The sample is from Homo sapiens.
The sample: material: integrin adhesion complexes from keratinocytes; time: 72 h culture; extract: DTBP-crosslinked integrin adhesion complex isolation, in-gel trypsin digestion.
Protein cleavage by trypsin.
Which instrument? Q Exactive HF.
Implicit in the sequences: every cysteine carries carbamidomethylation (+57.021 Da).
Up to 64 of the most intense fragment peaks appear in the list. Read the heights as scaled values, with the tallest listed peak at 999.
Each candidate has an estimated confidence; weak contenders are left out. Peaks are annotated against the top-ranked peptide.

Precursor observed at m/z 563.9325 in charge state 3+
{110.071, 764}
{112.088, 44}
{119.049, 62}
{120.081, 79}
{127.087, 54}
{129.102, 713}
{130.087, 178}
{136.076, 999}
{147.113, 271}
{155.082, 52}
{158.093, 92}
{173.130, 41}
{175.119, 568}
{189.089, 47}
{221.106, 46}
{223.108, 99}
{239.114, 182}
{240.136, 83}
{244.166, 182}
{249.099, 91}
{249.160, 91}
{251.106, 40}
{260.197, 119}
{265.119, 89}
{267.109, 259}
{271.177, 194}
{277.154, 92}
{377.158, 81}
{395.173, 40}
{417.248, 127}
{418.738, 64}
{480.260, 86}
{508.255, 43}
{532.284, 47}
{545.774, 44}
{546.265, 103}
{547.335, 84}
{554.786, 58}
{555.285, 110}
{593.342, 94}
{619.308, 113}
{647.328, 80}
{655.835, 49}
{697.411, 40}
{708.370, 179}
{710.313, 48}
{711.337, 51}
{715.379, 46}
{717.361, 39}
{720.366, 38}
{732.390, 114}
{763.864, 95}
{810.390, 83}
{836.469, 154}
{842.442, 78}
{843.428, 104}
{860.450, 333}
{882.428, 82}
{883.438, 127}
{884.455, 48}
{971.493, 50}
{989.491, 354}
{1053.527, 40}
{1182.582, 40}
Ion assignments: 147.11 (y1+), 260.20 (y2+), 647.33 (y5+), 810.39 (y6+), 1053.53 (y8+), 655.84 (y10++), 763.86 (y12++), 251.11 (b2+), 129.10 (y1-H2O+), 130.09 (y1-NH3+), 711.34 (y11-H2O++), 223.11 (a2+), 136.08 (imm. Y)
Suggested sequence: YSEKEDKYEEEIK, 0.99
Modified residues: none
Molecular formula: C74H112N16O29
Calculated monoisotopic mass: 1688.7781 Da
Bond coverage: 8 of 12
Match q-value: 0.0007
Precursor neutral mass: 1688.776 Da
Stretches of unproven order: K4-E5, D6-K7